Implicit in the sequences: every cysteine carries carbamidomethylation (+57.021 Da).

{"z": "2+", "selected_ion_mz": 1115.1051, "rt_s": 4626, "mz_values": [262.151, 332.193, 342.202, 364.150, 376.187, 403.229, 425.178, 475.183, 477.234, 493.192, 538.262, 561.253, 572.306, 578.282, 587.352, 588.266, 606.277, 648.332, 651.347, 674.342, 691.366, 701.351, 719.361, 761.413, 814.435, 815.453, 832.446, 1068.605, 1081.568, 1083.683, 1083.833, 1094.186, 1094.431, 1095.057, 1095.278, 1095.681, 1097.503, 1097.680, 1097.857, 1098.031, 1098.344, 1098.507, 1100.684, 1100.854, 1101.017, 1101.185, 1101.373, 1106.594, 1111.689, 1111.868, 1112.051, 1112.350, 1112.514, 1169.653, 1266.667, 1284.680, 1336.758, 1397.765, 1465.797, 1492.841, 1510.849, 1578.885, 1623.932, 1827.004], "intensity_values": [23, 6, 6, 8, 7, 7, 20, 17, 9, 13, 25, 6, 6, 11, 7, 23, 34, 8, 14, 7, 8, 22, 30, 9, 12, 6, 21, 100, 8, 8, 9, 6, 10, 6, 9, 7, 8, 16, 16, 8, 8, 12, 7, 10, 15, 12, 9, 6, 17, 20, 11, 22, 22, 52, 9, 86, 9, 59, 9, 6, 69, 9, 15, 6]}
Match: ETFDLILIDTPPILGLTDSR [0.99]
Modifications: none
Molecular formula: C101H165N23O33
Monoisotopic mass: 2228.1940 Da
Mass error: +0.7 ppm
Share of listed intensity explained: 61%
Backbone bonds with an ion: 10 of 19
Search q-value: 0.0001
Protein's organism: Synechocystis sp.
Observed mass: 2228.196 Da
Interpreted peaks: 1068.605 y10; 1284.680 y12; 1510.849 y14; 1397.765 y13; 1169.653 y11; 606.277 b5; 719.361 b6; 588.266 b5-H2O; 262.151 y2; 701.351 b6-H2O; 832.446 b7; 475.183 b4-H2O; 1623.932 y15; 493.192 b4; 814.435 b7-H2O; 578.282 a5; 1266.667 y12-H2O; 477.234 internal TFDL; 761.413 y7; 648.332 y6; 364.150 internal TFD; 691.366 a6; 376.187 internal FDL; 342.202 internal DLI; 1492.841 y14-H2O; 1106.594 p-NH3++

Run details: Sample origin: Synechocystis sp. PCC 6803 substr. GT-I. Sample conditions: strain: PCC 6803 substrain GT-I; material: cells; medium: BG-11; setting: turbidostat photobioreactor, artificial day-night light regime, 7% CO2. Enzyme: trypsin. MS instrument: Q Exactive HF | fragmentation: HCD.